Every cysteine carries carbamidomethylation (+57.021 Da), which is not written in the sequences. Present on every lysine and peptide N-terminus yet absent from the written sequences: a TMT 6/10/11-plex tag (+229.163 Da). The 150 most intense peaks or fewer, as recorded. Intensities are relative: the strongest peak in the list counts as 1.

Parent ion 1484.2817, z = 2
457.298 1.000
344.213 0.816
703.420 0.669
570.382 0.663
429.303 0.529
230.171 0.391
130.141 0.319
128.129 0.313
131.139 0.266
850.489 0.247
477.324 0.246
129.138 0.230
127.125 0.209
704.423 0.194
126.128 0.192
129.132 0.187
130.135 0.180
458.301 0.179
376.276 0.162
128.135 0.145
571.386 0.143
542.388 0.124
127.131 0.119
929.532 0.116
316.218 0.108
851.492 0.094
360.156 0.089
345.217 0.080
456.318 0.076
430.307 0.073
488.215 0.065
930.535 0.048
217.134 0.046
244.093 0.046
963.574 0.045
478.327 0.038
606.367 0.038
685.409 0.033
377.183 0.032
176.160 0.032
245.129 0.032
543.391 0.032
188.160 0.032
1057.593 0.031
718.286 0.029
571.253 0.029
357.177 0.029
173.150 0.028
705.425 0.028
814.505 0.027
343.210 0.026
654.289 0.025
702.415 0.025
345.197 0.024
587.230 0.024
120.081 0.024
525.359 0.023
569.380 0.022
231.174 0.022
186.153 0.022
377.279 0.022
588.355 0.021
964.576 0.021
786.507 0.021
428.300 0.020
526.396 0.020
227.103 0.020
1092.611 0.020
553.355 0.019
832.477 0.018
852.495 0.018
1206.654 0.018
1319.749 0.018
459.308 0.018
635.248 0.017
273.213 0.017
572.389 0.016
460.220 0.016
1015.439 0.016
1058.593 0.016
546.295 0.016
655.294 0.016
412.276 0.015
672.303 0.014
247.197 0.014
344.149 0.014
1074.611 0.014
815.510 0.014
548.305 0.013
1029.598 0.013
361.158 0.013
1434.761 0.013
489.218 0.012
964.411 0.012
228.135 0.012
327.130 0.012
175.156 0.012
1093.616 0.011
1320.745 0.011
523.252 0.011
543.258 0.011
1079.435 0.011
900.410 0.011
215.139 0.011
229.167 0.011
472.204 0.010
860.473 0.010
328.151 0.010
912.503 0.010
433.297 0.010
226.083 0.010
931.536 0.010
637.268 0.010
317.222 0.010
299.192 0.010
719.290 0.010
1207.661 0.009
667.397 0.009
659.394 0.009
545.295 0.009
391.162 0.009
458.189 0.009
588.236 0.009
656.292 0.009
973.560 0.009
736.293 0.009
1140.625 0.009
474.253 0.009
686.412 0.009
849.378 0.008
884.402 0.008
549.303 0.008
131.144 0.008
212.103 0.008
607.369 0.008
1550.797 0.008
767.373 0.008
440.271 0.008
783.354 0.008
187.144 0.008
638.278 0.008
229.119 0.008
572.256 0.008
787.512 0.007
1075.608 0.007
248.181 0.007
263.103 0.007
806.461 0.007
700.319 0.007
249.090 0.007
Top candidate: NIIPFDQM[Oxidation]TIDDLNEIFPETK
Confidence: 0.99
Other possibilities: none
Molecular formula: C128[13C]8H213N27[15N]2O42S | Matched intensity: 91% | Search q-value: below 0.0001 | Protein: ATP synthase peripheral stalk subunit d, mitochondrial (Atp5pd, Q9DCX2) | Neutral mass: 2966.549 Da | Residues whose order the peaks leave open: P4-F5, M8-D11
Assignments: 120.081 imm F | 126.128 tag reporter | 127.125 tag reporter | 127.131 tag reporter | 128.129 tag reporter | 128.135 tag reporter | 129.132 tag reporter | 129.138 tag reporter | 130.135 tag reporter | 130.141 tag reporter | 131.139 tag reporter | 131.144 tag reporter | 187.144 int(TI-CO) | 215.139 int(TI) | 217.134 int(PF-CO) | 227.103 int(PE) | 228.135 int(LN) | 229.119 int(ID) | 230.171 whole tag | 231.174 whole tag M+1 | 244.093 int(DQ) | 245.129 int(PF) | 249.090 int(M[Oxidation]T) | 263.103 int(FD) | 316.218 a1+ | 317.222 a1+ M+1 | 328.151 int(PET) | 344.149 int(IDD) | 344.213 b1+ | 345.217 b1+ M+1 | 357.177 int(LNE) | 360.156 int(PFD) | 361.158 int(PFD) M+1 | 376.276 y1+ | 377.279 y1+ M+1 | 391.162 int(FDQ) | 429.303 a2+ | 430.307 a2+ M+1 | 440.271 b2-NH3+ | 457.298 b2+ | 458.189 int(DDLN) | 458.301 b2+ M+1 | 459.308 b2+ M+2 | 472.204 int(DLNE) | 477.324 y2+ | 478.327 y2+ M+1 | 488.215 int(PFDQ) | 489.218 int(PFDQ) M+1 | 542.388 a3+ | 543.391 a3+ M+1 | 553.355 b3-NH3+ | 570.382 b3+ | 571.386 b3+ M+1 | 572.389 b3+ M+2 | 588.355 y3-H2O+ | 606.367 y3+ | 607.369 y3+ M+1 | 635.248 int(PFDQM[Oxidation]) | 685.409 y4-H2O+ | 686.412 y4-H2O+ M+1 | 703.420 y4+ | 704.423 y4+ M+1 | 705.425 y4+ M+2 | 786.507 a5+ | 787.512 a5+ M+1 | 814.505 b5+ | 815.510 b5+ M+1 | 832.477 y5-H2O+ | 850.489 y5+ | 851.492 y5+ M+1 | 852.495 y5+ M+2 | 912.503 b6-NH3+ | 929.532 b6+ | 930.535 b6+ M+1 | 931.536 b6+ M+2 | 963.574 y6+ | 964.576 y6+ M+1 | 1029.598 a7+ | 1057.593 b7+ | 1058.593 b7+ M+1 | 1074.611 y7-H2O+ | 1075.608 y7-H2O+ M+1 | 1092.611 y7+ | 1093.616 y7+ M+1 | 1140.625 b8-CH4SO+ | 1206.654 y8+ | 1207.661 y8+ M+1 | 1319.749 y9+ | 1320.745 y9+ M+1 | 1434.761 y10+

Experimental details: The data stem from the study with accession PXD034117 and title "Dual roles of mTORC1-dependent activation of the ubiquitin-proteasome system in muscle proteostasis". The sample material stems from Mus musculus. Sample details: material: skeletal muscle. The proteins were cleaved with trypsin. Instrument of acquisition: Q Exactive HF.